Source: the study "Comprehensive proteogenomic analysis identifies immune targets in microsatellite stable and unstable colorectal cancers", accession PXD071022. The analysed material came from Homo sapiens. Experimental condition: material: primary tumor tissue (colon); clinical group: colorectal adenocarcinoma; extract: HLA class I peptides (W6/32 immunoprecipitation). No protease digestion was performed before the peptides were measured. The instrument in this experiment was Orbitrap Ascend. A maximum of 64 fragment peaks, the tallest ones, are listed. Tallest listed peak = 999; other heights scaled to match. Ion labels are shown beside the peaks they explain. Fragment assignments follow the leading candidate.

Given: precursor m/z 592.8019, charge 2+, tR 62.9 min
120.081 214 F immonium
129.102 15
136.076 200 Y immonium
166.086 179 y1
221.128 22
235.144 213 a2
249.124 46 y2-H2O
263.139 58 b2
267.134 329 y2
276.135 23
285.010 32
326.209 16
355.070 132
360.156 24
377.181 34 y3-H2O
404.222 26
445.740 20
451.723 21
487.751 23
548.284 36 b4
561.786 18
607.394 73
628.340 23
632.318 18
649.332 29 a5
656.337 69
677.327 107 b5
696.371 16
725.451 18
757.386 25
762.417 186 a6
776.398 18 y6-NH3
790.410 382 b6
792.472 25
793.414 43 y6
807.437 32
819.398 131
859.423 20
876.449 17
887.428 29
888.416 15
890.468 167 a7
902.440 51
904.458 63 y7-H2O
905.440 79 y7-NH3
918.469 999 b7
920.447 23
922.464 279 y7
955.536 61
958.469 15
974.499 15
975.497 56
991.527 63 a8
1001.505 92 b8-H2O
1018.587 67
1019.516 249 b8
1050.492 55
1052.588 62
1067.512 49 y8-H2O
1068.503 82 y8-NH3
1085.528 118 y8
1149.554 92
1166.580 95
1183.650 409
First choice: VYERELQTF
Confidence in the match: 99%
PTMs: none | Elemental formula: C54H81N13O17 | Monoisotopic mass: 1183.5873 Da | Precursor mass error: +1.6 ppm | Share of listed intensity explained: 70% | Cleavages seen: 8 of 8 | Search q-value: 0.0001 | Observed mass: 1183.589 Da | Stretches of unproven order: none